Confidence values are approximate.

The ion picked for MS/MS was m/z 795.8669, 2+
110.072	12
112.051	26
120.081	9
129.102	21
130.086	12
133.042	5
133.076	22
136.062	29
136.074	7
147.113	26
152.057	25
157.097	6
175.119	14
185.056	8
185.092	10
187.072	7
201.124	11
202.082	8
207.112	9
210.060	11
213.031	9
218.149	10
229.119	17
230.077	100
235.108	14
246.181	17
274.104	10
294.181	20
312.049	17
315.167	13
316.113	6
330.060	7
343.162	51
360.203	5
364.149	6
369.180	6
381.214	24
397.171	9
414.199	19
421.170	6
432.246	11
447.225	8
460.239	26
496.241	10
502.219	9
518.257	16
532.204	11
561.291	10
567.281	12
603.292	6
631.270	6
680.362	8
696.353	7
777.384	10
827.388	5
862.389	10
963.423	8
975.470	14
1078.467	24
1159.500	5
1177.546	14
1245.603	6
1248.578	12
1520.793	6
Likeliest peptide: DNLAVDTTNEANDAK
Match probability: 99%
Chemical formula: C63H103N19O29
Explained intensity: 43%
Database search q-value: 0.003
Interpreted peaks:
110.072	12 = ?
112.051	26 = ?
120.081	9 = ?
129.102	21 = y1-H2O
130.086	12 = y1-NH3
133.042	5 = ?
133.076	22 = ?
136.062	29 = ?
136.074	7 = ?
147.113	26 = y1
152.057	25 = ?
157.097	6 = ?
175.119	14 = ?
185.056	8 = ?
185.092	10 = ?
187.072	7 = internal-DA
201.124	11 = y2-NH3
202.082	8 = a2
207.112	9 = ?
210.060	11 = ?
213.031	9 = ?
218.149	10 = y2
229.119	17 = ?
230.077	100 = b2
235.108	14 = ?
246.181	17 = ?
274.104	10 = ?
294.181	20 = ?
312.049	17 = ?
315.167	13 = a3
316.113	6 = ?
330.060	7 = ?
343.162	51 = b3
360.203	5 = ?
364.149	6 = ?
369.180	6 = ?
381.214	24 = ?
397.171	9 = b4-NH3
414.199	19 = b4
421.170	6 = ?
432.246	11 = ?
447.225	8 = y4
460.239	26 = ?
496.241	10 = b5-NH3
502.219	9 = ?
518.257	16 = y5
532.204	11 = ?
561.291	10 = ?
567.281	12 = ?
603.292	6 = ?
631.270	6 = ?
680.362	8 = ?
696.353	7 = ?
777.384	10 = ?
827.388	5 = ?
862.389	10 = y8
963.423	8 = y9
975.470	14 = ?
1078.467	24 = y10
1159.500	5 = ?
1177.546	14 = y11
1245.603	6 = ?
1248.578	12 = y12
1520.793	6 = ?

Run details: Species listed for the study: Caenorhabditis elegans and Homo sapiens. Digestion was done with trypsin. Measured on Q Exactive HF (HCD).